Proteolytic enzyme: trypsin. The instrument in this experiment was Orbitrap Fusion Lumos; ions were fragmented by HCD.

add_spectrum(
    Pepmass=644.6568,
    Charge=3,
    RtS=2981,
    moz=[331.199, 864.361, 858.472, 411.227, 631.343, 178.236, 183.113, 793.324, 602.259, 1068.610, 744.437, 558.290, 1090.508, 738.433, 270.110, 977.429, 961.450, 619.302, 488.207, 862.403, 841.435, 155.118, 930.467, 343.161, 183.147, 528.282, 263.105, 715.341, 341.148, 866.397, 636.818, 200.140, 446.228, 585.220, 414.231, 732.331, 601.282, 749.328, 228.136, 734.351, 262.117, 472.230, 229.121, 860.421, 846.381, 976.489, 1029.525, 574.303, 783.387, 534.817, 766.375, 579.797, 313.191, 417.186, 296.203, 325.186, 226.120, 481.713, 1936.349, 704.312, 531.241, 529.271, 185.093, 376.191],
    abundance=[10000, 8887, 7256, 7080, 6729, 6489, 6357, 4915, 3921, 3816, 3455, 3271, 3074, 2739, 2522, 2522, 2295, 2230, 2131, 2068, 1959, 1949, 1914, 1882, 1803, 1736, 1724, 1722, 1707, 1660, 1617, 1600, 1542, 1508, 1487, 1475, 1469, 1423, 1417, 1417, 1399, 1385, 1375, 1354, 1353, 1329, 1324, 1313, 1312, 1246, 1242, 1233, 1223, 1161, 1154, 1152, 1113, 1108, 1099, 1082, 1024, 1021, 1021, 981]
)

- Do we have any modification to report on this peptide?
  No modifications to list.

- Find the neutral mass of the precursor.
  Result 1930.949 Da; calc: (m/z − 1.00728) × 3.

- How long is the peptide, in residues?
  Length: 18 residues.

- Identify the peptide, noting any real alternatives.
  1) APGDFNFDPLNLGKDPSK: confident, 98%

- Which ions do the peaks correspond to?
  331.20 is y3, 446.23 is y4, 631.34 is y6, 744.44 is y7, 858.47 is y8, 1068.61 is y10, 226.12 is b3, 341.15 is b4, 602.26 is b6, 749.33 is b7, 864.36 is b8, 313.19 is y3-H2O, 841.44 is y8-NH3, 270.11 is internal PGD, 325.19 is internal PLN

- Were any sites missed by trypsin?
  The missed-cleavage count is 1, with no cut after K14.